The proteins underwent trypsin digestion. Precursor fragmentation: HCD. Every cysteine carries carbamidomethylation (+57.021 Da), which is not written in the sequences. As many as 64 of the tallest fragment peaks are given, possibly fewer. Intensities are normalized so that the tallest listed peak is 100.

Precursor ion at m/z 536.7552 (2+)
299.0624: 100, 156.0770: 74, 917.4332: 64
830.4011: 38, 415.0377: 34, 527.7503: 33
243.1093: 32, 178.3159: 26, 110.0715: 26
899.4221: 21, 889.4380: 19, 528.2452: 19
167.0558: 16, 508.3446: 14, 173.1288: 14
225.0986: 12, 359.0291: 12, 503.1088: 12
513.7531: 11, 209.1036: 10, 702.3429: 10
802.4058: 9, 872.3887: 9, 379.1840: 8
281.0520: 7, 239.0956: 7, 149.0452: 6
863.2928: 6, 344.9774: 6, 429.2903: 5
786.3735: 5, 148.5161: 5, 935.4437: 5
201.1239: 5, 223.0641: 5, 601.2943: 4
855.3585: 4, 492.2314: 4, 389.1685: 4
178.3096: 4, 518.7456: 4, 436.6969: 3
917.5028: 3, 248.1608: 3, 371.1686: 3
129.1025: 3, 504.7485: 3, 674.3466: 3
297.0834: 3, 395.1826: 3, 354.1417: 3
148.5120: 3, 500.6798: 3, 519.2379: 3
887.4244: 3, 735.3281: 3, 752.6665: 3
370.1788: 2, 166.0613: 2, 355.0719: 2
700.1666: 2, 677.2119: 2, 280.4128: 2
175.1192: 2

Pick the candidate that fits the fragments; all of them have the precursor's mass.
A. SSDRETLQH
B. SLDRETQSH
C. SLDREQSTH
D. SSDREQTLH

Answer: B

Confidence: 99%
Fragment ions:
* 110.07 = imm. H
* 156.08 = y1
* 173.13 = a2
* 201.12 = b2
* 225.10 = y2-H2O
* 243.11 = y2
* 354.14 = y3-NH3
* 370.18 = y6-H2O(2+)
* 371.17 = y3
* 379.18 = y6(2+)
* 436.70 = y7(2+)
* 527.75 = parent-H2O(2+)
* 528.25 = parent-NH3(2+)
* 601.29 = b5
* 674.35 = a6
* 702.34 = b6
* 802.41 = a7
* 830.40 = b7
* 855.36 = y7-NH3
* 872.39 = y7
* 889.44 = a8
* 899.42 = b8-H2O
* 917.43 = b8